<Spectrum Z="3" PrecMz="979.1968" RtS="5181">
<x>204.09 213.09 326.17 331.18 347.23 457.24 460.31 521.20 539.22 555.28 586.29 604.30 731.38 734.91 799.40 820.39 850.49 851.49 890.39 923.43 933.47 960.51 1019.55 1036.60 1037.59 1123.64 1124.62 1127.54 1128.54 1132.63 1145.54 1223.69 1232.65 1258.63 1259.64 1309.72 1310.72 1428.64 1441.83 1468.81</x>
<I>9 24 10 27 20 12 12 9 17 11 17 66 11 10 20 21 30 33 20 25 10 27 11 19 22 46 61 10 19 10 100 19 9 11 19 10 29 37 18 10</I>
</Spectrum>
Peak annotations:
y3 347.23
y4 460.31
y7 851.49
y9 1037.59
y10 1124.62
y11 1223.69
y12 1310.72
Suggested sequence: AVDQSVLLMKPEAELSVSSVYN[Deamidated]LLTVK via the M+1 peak
Conf.: 0.90
Molecular formula: C131H220N30O43S; Monoisotopic mass: 2933.5671 Da; Species: Homo sapiens; Neutral mass: 2934.569 Da (M+1 peak); Order not shown by the fragments: A1-L15, S19-V20, Y21-L23, T25-K27

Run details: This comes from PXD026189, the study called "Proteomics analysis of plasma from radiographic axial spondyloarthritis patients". The analysed material came from Homo sapiens. Recorded for this sample: material: depleted plasma; treatment: adalimumab; clinical group: axial spondyloarthritis, non-responder. Cleaved with trypsin. Spectra were acquired on Q Exactive HF.